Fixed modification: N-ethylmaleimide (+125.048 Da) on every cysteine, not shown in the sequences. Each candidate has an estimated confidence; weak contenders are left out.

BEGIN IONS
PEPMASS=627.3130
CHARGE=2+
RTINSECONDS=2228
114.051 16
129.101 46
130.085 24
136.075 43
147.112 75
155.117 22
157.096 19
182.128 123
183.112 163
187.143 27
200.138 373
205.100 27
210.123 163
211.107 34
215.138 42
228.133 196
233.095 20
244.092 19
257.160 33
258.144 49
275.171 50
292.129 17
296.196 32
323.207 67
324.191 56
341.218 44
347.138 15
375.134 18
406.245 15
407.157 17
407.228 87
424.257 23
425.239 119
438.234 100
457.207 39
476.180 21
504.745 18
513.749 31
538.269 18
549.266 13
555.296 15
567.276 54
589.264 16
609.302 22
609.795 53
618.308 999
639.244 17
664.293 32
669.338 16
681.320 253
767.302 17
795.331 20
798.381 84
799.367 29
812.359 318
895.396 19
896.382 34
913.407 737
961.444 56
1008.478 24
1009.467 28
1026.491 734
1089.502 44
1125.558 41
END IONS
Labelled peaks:
147.112 → y1 +K
275.171 → y2 +Q
438.234 → y3 +Y
567.276 → y4 +E
681.320 → y5 +N
812.359 → y6 +M
913.407 → y7 +T
457.207 → y7++
1026.491 → y8 +I
513.749 → y8++
1125.558 → y9 +V
228.133 → b2 +QV
341.218 → b3 +I
129.101 → y1-H2O
130.085 → y1-NH3
257.160 → y2-H2O
258.144 → y2-NH3
549.266 → y4-H2O
664.293 → y5-NH3
795.331 → y6-NH3
895.396 → y7-H2O
896.382 → y7-NH3
1008.478 → y8-H2O
1009.467 → y8-NH3
504.745 → y8-H2O++
210.123 → b2-H2O
211.107 → b2-NH3
323.207 → b3-H2O
324.191 → b3-NH3
424.257 → b4-H2O
425.239 → b4-NH3
555.296 → b5-H2O
669.338 → b6-H2O
798.381 → b7-H2O
799.367 → b7-NH3
961.444 → b8-H2O
1089.502 → b9-H2O
200.138 → a2
618.308 → prec-H2O++
187.143 → int. IT-CO
205.100 → int. TM-CO
215.138 → int. IT
233.095 → int. TM
244.092 → int. NE
292.129 → int. YQ
347.138 → int. TMN
375.134 → int. MNE
407.157 → int. NEY
476.180 → int. TMNE
136.075 → imm Y
Interpretation: QVITMNEYQK
ID confidence: secure, 99%
Next best: n/a
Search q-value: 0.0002; Residues whose order the peaks leave open: none

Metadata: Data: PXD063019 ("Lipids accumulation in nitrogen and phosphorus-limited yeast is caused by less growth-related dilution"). Organisms in this study: Yarrowia lipolytica and Rhodotorula toruloides. Sample details: strain: IFO0880; material: cells; method: label-free data-dependent acquisition, Orbitrap Fusion Lumos. The digest was prepared with trypsin. Frag. method: HCD.